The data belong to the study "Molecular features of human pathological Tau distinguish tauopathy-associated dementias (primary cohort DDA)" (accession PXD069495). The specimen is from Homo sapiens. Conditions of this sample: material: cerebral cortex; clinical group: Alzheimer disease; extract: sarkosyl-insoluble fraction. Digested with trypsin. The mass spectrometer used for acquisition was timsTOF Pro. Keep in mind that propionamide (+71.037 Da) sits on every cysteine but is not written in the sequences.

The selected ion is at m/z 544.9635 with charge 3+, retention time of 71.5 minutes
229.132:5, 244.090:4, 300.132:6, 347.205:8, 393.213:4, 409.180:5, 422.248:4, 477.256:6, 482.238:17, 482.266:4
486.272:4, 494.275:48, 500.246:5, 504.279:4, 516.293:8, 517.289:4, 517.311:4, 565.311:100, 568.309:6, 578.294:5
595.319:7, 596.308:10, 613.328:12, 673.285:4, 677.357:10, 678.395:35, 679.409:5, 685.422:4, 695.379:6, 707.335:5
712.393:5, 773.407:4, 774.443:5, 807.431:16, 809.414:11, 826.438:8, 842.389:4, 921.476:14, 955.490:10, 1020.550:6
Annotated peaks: 347.205 (y3 +TAR), 494.275 (y4 +F), 565.311 (y5 +A), 678.395 (y6 +L), 807.431 (y7 +E), 921.476 (y8 +N), 1020.550 (y9 +V), 500.246 (b5), 613.328 (b6 +L), 712.393 (b7 +V), 826.438 (b8 +N), 955.490 (b9 +E), 229.132 (y2-NH3), 482.238 (b5-H2O), 595.319 (b6-H2O), 596.308 (b6-NH3), 695.379 (b7-NH3), 809.414 (b8-NH3), 300.132 (GNQ internal)
First choice: IGNQSLVNELAFTAR, very strong, 99%
Elemental formula: C71H117N21O23
Calculated monoisotopic mass: 1631.8631 Da
Intensity explained: 76%
Bonds covered: 8 of 14
Source protein: Delta(3,5)-Delta(2,4)-dienoyl-CoA isomerase, mitochondrial (ECH1, Q13011)
Protein positions: 216-230
Protein's organism: Homo sapiens
Observed mass: 1631.869 Da
Cleavage: one end was not made by the enzyme
Residues whose order the peaks leave open: I1-S5, T13-R15